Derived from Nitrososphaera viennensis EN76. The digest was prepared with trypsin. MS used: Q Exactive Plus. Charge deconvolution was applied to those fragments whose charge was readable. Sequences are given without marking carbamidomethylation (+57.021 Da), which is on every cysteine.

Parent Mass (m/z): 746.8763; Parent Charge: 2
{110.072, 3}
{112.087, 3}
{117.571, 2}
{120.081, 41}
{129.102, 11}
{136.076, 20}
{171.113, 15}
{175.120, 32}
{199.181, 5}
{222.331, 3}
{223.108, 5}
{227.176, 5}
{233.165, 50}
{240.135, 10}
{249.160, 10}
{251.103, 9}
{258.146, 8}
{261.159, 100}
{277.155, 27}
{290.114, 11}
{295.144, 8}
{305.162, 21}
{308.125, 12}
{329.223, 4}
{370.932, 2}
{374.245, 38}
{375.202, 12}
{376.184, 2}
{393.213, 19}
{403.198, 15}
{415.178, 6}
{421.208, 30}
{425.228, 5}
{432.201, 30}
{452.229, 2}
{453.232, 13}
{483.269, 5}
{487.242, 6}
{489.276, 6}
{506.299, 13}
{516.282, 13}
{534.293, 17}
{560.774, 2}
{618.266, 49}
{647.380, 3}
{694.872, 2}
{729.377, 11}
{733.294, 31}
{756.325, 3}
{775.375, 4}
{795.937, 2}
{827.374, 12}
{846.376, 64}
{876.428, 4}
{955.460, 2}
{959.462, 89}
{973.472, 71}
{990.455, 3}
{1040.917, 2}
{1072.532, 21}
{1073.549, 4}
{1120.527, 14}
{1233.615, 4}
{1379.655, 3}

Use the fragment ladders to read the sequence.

The precursor ion (m/z 746.8763, charge 2+) has a neutral mass of 1491.738 Da.

y series, read from the C-terminus, starting from water plus a proton (19.018):
y1 175.120: +156.102 = R
y3 432.201: +257.081 = tentatively C(+57.02) + P, order unknown
y(n) 618.266: +186.065 = tentatively W, or A + D, or E + G, order unknown
y(n) 733.294: +115.028 = D
y(n) 846.376: +113.082 = L/I
y(n) 959.462: +113.086 = L/I
y(n) 1072.532: +113.070 = L/I
y(n) 1379.655: +307.123 = a gap that this step does not resolve
Step from the last y ion to MH+: 113.09 = L/I

With a proton (1.007) as the starting point, the b ladder from the N-terminus reads:
b2 171.113: +170.106 = tentatively A + V, or G + L/I, order unknown
b3 258.146: +87.033 = S
b4 421.208: +163.062 = Y
b5 534.293: +113.085 = L/I
b6 647.380: +113.087 = L/I

Joining the ladders at b 171.113 and y 1379.655: 57.02 = G

These singly charged ions give only part of the sequence: LGSYLLLD<186.065><257.081>R. Mass does not tell L from I, so L stands for either.

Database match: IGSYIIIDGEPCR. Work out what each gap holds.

Gap 186.065 -> GE (186.064)
Gap 257.081 -> PC[Carbamidomethyl] (257.083)
Its calculated mass is 1491.739 Da, and the precursor gives 1491.738.

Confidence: 99%
Assignments: 112.09 -> imm(R-NH3), 136.08 -> imm(Y), 171.11 -> b2, 175.12 -> y1, 199.18 -> int II-CO, 223.11 -> int SY-CO, 227.18 -> int II, 240.14 -> b3-H2O, 249.16 -> int YI-CO, 251.10 -> int SY, 258.15 -> b3, 277.16 -> int YI, 290.11 -> int GSY-H2O, 308.13 -> int GSY, 393.21 -> a4, 403.20 -> b4-H2O, 415.18 -> y3-NH3, 421.21 -> b4, 432.20 -> y3, 506.30 -> a5, 516.28 -> b5-H2O, 534.29 -> b5, 618.27 -> y5, 647.38 -> b6, 733.29 -> y6, 846.38 -> y7, 959.46 -> y8, 1072.53 -> y9, 1379.66 -> y12